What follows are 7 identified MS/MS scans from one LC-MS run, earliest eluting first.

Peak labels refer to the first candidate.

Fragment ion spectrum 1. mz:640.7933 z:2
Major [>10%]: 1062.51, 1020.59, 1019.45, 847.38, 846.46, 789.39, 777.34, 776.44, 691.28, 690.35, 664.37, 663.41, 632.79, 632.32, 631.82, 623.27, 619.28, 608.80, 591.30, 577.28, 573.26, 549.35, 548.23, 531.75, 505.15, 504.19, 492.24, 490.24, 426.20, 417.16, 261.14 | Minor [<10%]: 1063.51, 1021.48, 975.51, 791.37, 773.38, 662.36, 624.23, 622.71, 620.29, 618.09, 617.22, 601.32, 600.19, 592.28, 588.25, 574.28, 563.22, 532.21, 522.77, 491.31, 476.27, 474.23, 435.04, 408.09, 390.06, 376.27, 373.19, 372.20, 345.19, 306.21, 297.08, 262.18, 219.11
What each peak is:
690.35 y6
631.82 precursor-H2O²⁺
619.28 y5
846.46 y8
573.26 b6-H2O
490.24 y4
591.30 b6
531.75 y10²⁺
691.28 y6 isotope
789.39 y7
1019.45 b10
1062.51 y10
847.38 y8 isotope
492.24 b5
417.16 b4-H2O
620.29 y5 isotope
975.51 y9
306.21 b3
791.37 b8
574.28 b6-H2O isotope
219.11 b2
592.28 b6 isotope
262.18 y2
563.22 a6
491.31 y4 isotope
662.36 b7
474.23 b5-H2O
773.38 b8-H2O
1063.51 y10 isotope
376.27 y3
522.77 y10-H2O²⁺
Rank 1: FASEGVAENNSR (0.99)
Mods: none
Calculated mass: 1279.5793 Da
Mass error: -5.7 ppm
Bond coverage: 9 of 11
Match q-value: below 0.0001

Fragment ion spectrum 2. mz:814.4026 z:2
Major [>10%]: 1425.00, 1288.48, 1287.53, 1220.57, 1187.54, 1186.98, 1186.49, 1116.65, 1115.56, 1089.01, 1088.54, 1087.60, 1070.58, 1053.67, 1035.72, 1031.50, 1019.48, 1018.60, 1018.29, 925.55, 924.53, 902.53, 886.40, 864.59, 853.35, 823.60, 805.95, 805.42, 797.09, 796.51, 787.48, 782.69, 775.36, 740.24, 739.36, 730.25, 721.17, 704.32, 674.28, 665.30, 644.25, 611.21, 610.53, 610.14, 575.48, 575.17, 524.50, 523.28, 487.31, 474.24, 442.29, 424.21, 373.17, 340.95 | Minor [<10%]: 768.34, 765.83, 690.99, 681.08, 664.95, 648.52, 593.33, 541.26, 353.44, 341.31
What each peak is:
1087.60 y10
523.28 b5-H2O
424.21 b4-H2O
1088.54 y10 isotope
1186.49 y11
610.14 y6
805.42 precursor-H2O²⁺
853.35 y8
924.53 y9
442.29 y4 or b4
704.32 b6
1287.53 b12 or y12
925.55 y9 isotope
1018.60 b9
739.36 y7
340.95 y3 or b3
775.36 b7
1070.58 y10-NH3
1115.56 b10
1019.48 b9 isotope
541.26 b5
593.33 y6-NH3
Rank 1: [+42.0106]-ANLTVYANEPATHGK (0.99)
Mods: acetylation on the N-terminus
Calculated mass: 1626.8002 Da
Mass error: -5.9 ppm
Bond coverage: 7 of 14
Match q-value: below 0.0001

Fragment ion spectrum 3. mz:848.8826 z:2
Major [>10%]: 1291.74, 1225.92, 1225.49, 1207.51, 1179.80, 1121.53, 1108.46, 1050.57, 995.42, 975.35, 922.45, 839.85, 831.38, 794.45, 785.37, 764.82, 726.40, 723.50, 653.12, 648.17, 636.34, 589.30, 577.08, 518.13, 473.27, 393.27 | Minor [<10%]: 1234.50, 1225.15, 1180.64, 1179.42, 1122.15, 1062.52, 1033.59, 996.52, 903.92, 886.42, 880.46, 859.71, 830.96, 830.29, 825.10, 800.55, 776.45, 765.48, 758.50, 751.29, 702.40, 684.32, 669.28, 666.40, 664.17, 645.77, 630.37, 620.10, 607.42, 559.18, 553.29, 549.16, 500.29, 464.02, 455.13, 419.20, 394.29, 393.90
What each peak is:
995.42 y9
1108.46 y10
393.27 y3
839.85 precursor-H2O²⁺
589.30 b6
518.13 b5
1179.42 y11
765.48 y7
500.29 b5-H2O
702.40 b7
996.52 y9 isotope
419.20 b4
664.17 y6
1033.59 b10
880.46 y8
1062.52 a11
607.42 y5
684.32 b7-H2O
Rank 1: TTTDVALDDTGDVSMR (0.99)
Mods: none
Calculated mass: 1695.7621 Da
Mass error: -6.8 ppm
Bond coverage: 9 of 15
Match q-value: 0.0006

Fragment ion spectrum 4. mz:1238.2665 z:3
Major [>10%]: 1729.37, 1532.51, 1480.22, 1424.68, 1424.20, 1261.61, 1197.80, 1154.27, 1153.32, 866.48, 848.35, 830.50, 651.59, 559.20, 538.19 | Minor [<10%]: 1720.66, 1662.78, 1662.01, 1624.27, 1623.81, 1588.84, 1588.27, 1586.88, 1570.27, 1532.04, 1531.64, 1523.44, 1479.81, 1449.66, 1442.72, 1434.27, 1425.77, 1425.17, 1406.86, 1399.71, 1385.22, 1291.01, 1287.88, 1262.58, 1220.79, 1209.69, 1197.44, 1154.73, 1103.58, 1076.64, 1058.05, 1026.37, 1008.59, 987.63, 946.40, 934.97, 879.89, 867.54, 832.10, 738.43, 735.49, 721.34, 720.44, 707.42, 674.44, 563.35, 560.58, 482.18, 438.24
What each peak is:
1424.20 y29²⁺
866.48 b10
830.50 y8
1154.27 y23²⁺
559.20 y5
651.59 b8 or b15-H2O²⁺
1197.80 y24²⁺
1261.61 y13
538.19 b7
848.35 b10-H2O
738.43 b9
1532.04 y31²⁺
720.44 b9-H2O
1623.81 y33²⁺
867.54 b10 isotope
1406.86 b16
1588.27 y32²⁺
1262.58 y13 isotope
1103.58 y11
674.44 y6
Rank 1: GGAAPLALSQPTPASSPPVHQSPSTDASSADGVDAALER (0.90)
Mods: none
Calculated mass: 3711.7976 Da
Mass error: -5.4 ppm
Bond coverage: 12 of 38
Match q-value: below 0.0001

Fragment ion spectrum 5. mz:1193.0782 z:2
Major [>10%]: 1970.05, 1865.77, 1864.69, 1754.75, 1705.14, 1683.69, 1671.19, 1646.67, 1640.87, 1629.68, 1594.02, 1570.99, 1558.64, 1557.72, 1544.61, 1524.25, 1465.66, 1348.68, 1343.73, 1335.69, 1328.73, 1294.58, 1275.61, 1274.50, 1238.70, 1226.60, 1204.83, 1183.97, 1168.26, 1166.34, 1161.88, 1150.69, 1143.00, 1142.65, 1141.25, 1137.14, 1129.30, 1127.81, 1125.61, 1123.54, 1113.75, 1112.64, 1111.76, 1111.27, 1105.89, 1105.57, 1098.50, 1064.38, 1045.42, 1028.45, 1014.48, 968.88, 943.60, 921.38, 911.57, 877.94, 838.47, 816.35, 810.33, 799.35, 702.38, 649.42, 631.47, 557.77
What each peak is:
1274.50 b11
1111.76 y11
1112.64 y11 isotope
1557.72 y15
1183.97 precursor-H2O²⁺
1226.60 y12
1275.61 b11 isotope
1014.48 y10
1558.64 y15 isotope
702.38 y7
1754.75 b16
943.60 y9
1683.69 b15
810.33 b7-H2O
Rank 1: IPFYGSYTETDPAQIAAEGVQK (0.90)
Mods: none
Calculated mass: 2384.1536 Da
Mass error: -4.9 ppm
Bond coverage: 7 of 21
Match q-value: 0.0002

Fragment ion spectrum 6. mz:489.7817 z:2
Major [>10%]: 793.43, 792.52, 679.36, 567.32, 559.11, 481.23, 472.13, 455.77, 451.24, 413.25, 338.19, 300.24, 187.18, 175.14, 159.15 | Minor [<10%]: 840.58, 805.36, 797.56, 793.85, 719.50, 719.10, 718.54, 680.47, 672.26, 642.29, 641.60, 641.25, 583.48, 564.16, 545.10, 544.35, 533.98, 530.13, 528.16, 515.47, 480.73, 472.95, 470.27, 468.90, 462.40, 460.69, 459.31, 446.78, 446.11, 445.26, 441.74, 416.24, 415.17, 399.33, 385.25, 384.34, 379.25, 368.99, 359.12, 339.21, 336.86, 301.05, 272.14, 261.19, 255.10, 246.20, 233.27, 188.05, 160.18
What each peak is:
792.52 y6
187.18 b2
793.43 y6 isotope
338.19 y2
159.15 a2
679.36 y5
300.24 b3
175.14 y1
451.24 y3
415.17 b4
680.47 y5 isotope
272.14 a3
Rank 1: SVLDLLYR (0.99)
Mods: none
Calculated mass: 977.5546 Da
Mass error: -5.9 ppm
Bond coverage: 6 of 7
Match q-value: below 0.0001

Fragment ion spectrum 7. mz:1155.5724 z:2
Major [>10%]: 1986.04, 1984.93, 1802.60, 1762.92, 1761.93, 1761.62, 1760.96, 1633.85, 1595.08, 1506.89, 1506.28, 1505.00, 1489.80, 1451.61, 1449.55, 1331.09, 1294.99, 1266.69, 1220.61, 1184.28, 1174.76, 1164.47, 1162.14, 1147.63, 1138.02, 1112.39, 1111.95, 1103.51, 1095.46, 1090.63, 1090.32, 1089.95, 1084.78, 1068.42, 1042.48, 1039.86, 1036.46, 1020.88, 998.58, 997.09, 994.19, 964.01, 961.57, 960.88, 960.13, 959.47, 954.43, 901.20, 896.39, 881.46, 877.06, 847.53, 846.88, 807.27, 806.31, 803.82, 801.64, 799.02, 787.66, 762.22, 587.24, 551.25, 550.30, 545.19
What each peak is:
1760.96 b19
806.31 y9
1220.61 y13
1147.63 b12
1090.63 b11
550.30 y5
587.24 b6
959.47 b10
807.27 y9 isotope
Rank 1: GVVAPYSGEVMGPLFGAGAPSIFS (0.90)
Mods: none
Calculated mass: 2309.1402 Da
Mass error: -4.3 ppm
Bond coverage: 6 of 23
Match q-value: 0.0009

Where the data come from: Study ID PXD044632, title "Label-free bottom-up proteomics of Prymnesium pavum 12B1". Sample species: Prymnesium parvum. Experimental condition: strain: 12B1; material: lyophilized cell pellet; extract: tryptic peptides (urea/SDS lysate). Proteins were subjected to digestion with trypsin. The spectra come from Orbitrap Fusion, and fragmentation was by CID. Fragment tolerance: 0.5 m/z.